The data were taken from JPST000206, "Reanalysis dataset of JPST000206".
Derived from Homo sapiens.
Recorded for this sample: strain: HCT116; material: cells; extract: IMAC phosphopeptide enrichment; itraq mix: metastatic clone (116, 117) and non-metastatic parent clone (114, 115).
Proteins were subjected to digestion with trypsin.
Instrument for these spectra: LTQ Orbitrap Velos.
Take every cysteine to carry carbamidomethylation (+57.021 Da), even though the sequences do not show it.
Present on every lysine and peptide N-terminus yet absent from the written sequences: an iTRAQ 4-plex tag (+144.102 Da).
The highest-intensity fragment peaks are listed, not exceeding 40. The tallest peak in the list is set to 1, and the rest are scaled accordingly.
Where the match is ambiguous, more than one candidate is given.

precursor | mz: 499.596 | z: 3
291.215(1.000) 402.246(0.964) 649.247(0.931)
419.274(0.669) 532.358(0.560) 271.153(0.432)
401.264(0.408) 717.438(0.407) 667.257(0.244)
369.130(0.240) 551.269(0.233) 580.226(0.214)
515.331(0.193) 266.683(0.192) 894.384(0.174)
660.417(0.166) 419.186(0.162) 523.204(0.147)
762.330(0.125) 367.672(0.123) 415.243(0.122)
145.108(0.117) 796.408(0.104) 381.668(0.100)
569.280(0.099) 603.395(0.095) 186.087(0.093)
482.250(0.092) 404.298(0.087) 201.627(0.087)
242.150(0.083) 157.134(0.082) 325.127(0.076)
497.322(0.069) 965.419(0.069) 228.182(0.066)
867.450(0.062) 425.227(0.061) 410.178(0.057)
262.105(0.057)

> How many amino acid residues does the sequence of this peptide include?
13 amino acid residues.

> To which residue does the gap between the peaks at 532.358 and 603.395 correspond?
The peaks are 71.037 apart, matching alanine (A) with residue mass 71.037.

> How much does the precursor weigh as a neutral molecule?
It comes to 1495.766 Da, via (m/z − 1.00728) × 3.

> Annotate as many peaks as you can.
145.108 [intact tag] | 186.087 [int. GGA] | 201.627 [y2-NH3 2+] | 242.150 [int. LQ] | 266.683 [y3 2+] | 271.153 [b2-H3PO4] | 291.215 [y1] | 369.130 [b2] | 401.264 [y2-H2O] | 402.246 [y2-NH3] | 419.274 [y2] | 425.227 [b4-H3PO4] | 482.250 [b5-H3PO4] | 515.331 [y3-NH3] | 523.204 [b4] | 532.358 [y3] | 569.280 [b6-H3PO4] | 580.226 [b5] | 603.395 [y4] | 649.247 [b6-H2O] | 660.417 [y5] | 667.257 [b6] | 717.438 [y6] | 762.330 [b7-H2O] | 796.408 [b9-H3PO4] | 867.450 [b10-H3PO4] | 894.384 [b9] | 965.419 [b10]

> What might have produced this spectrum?
GS(ph)PGGSLGGALQK [confident]

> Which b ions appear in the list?
b2, b4, b5, b6, b9 and b10.